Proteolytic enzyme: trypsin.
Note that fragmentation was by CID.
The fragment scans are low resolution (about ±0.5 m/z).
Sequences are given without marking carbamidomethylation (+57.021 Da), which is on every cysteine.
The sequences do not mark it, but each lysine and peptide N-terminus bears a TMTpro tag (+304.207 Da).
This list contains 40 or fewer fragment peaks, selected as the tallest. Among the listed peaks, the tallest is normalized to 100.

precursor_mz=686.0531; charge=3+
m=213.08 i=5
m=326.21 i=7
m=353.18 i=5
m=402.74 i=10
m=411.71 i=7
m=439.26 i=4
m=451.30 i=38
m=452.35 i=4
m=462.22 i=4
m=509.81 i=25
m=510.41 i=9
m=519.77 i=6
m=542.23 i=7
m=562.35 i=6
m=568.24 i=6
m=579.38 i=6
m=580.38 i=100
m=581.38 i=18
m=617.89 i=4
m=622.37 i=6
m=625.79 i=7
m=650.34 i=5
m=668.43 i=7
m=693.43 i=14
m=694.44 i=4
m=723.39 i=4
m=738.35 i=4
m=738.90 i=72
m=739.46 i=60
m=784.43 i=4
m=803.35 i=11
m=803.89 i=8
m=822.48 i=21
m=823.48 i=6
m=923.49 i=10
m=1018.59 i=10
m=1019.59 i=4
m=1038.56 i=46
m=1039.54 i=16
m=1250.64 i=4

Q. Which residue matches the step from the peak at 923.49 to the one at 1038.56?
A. Gap of 115.07 observed, consistent with residue mass 115.03 for aspartate (D).

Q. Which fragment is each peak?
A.
580.38 → y2
738.90 → b11(2+)
1038.56 → b7
451.30 → y1
509.81 → y6(2+)
822.48 → b5
581.38 → y2+i
1039.54 → b7+i
693.43 → y3
803.35 → b12(2+)
1018.59 → y6
923.49 → b6
625.79 → b9(2+)
562.35 → y2-18
519.77 → b7(2+)
622.37 → b3
568.24 → b8(2+)
823.48 → b5+i
1250.64 → b9
723.39 → b4
1019.59 → y6+i
617.89 → y8(2+)
694.44 → y3+i
452.35 → y1+i
462.22 → b6(2+)

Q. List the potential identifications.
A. GM(+15.99)ITVTDPDLIEK 0.99

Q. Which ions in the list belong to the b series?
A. b3, b4, b5, b6, b7, b8, b9, b11 and b12.

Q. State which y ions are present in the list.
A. y1, y2, y3, y6 and y8.

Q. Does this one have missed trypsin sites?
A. Count: 0.

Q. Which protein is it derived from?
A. Ubiquitin-like modifier-activating enzyme 6 (UBA6, A0AVT1), residues 491 to 503.